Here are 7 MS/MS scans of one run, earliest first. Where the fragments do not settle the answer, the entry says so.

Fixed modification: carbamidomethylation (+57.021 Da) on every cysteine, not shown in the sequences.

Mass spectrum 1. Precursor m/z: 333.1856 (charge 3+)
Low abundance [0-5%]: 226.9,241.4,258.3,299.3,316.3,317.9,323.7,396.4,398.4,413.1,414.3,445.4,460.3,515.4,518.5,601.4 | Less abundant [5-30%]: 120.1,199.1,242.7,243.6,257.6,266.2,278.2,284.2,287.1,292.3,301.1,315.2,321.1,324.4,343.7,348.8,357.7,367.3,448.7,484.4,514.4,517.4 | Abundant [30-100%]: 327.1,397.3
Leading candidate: AR(+10.01)EFSLEK(+8.01) 0.95
Fragment annotation: 327.1 (precursor-H2O(3+)), 397.3 (y3), 301.1 (b5(2+)), 484.4 (y4), 284.2 (y2), 242.7 (y4(2+)), 514.4 (b4), 348.8 (b6-H2O(2+)), 120.1 (F immonium), 367.3 (b3), 601.4 (b5), 515.4 (b4 M+1), 398.4 (y3 M+1)

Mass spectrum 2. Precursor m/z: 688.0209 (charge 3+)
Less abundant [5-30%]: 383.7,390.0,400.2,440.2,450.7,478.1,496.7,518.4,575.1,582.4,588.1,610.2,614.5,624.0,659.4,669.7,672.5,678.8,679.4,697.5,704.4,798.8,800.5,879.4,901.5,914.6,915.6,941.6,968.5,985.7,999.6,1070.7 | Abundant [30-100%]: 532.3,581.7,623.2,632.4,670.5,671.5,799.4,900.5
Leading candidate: YR(+10.01)PHSDIIAVTPSEETAR(+10.01) 0.90
Fragment annotation: 632.4 (b11(2+)), 799.4 (y7), 532.3 (b9(2+)), 581.7 (b10(2+)), 900.5 (y8), 800.5 (y7 M+1), 999.6 (y9), 1070.7 (y10), 440.2 (b7(2+)), 879.4 (b7), 697.5 (y13-H2O(2+)), 901.5 (y8 M+1), 383.7 (b6(2+))

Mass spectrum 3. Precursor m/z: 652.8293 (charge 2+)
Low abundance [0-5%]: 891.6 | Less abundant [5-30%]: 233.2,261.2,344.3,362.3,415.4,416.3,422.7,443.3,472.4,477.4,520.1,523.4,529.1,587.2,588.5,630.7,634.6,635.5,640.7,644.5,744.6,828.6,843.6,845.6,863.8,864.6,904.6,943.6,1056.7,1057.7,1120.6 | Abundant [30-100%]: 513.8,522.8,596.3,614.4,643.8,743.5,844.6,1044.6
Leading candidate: LFTVTEHYER(+10.01) 0.99
Fragment annotation: 643.8 (precursor-H2O(2+)), 844.6 (y6), 522.8 (y8(2+)), 1044.6 (y8), 596.3 (y9(2+)), 614.4 (y4), 743.5 (y5), 943.6 (y7), 344.3 (b3-H2O), 477.4 (y3), 233.2 (a2), 261.2 (b2), 362.3 (b3), 845.6 (y6 M+1), 472.4 (y7(2+)), 422.7 (y6(2+)), 828.6 (b7), 443.3 (b4-H2O), 1120.6 (b9), 744.6 (y5 M+1)

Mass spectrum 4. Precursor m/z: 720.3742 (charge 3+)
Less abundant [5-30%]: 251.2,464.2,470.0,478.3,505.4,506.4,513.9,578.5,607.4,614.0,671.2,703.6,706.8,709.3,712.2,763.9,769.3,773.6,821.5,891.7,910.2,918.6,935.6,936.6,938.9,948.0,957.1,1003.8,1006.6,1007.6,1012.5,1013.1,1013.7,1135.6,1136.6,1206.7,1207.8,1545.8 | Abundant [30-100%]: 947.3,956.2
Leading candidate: unassigned

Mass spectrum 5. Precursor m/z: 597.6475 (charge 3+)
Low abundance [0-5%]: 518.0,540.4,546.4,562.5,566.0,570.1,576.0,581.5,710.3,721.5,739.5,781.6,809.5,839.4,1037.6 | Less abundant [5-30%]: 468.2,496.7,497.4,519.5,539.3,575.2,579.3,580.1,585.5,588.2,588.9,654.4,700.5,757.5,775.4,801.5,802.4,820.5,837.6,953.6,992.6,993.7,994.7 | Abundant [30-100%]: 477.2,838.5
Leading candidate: DTGK(+8.01)EISVPVGDETLGR(+10.01) 0.99
Fragment annotation: 477.2 (y9(2+)), 838.5 (b8 or y16(2+)), 757.5 (y7), 468.2 (b9(2+) or y9-H2O(2+)), 953.6 (y9), 585.5 (y5), 700.5 (y6), 539.3 (b5), 820.5 (b8-H2O), 721.5 (b7-H2O), 546.4 (b11(2+))

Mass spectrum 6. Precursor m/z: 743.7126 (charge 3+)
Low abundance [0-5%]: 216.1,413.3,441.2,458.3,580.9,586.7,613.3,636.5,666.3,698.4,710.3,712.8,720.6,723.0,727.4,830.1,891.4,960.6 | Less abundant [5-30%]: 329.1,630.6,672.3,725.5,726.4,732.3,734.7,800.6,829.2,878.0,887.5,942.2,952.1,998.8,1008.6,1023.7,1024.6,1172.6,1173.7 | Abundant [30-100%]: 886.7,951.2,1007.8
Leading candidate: TNLEN(+0.98)GNPEVHPGPTLLNVGR 0.80 or something unlisted 0.20
Fragment annotation: 886.7 (y17(2+)), 951.2 (y18(2+)), 1007.8 (y19(2+)), 672.3 (y19(3+) or b13-H2O(2+)), 829.2 (y16(2+)), 1023.7 (y10), 800.6 (y15(2+)), 329.1 (b3), 1024.6 (y10 M+1), 710.3 (y20(3+)), 720.6 (b14-H2O(2+)), 458.3 (b4), 216.1 (b2), 580.9 (y11(2+)), 613.3 (b6-NH3), 441.2 (b4-NH3)

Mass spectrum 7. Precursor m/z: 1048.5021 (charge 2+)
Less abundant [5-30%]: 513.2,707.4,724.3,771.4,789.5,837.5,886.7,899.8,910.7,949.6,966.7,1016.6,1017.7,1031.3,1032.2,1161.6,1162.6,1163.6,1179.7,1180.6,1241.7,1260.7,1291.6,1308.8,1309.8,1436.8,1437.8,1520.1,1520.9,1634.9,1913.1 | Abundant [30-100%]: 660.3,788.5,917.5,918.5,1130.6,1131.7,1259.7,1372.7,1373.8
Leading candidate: YIADNFLENVEQFNDVR(+10.01) 0.99
Fragment annotation: 917.5 (y7), 1130.6 (y9), 1259.7 (y10), 918.5 (y7 M+1), 660.3 (y5), 788.5 (y6), 1131.7 (y9 M+1), 1373.8 (y11 M+1), 1372.7 (y11), 1179.7 (b10), 1016.6 (y8), 1260.7 (y10 M+1), 1308.8 (b11), 707.4 (b6-NH3), 789.5 (y6 M+1), 513.2 (y4), 1180.6 (b10 M+1), 1291.6 (b11-NH3), 724.3 (b6), 1162.6 (b10-NH3), 1309.8 (b11 M+1), 771.4 (y6-NH3), 910.7 (y15(2+)), 1241.7 (y10-H2O), 1436.8 (b12), 1161.6 (b10-H2O), 1163.6 (b10-NH3 M+1), 1437.8 (b12 M+1), 949.6 (b8-NH3), 837.5 (b7), 966.7 (b8)

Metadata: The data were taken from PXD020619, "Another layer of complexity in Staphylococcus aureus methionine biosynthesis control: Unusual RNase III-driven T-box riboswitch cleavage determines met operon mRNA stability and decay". Sample source (organism): Staphylococcus aureus subsp. aureus str. Newman. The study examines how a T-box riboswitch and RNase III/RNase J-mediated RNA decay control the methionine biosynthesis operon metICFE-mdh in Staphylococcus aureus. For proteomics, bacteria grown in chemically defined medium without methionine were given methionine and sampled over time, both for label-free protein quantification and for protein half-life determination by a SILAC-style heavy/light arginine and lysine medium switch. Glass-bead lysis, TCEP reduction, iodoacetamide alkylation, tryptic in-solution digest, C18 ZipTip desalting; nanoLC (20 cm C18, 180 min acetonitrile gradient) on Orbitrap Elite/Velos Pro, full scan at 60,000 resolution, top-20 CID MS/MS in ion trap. The proteins underwent trypsin digestion. The data were collected using CID fragmentation. Expect fragment mass errors of up to 0.5 m/z.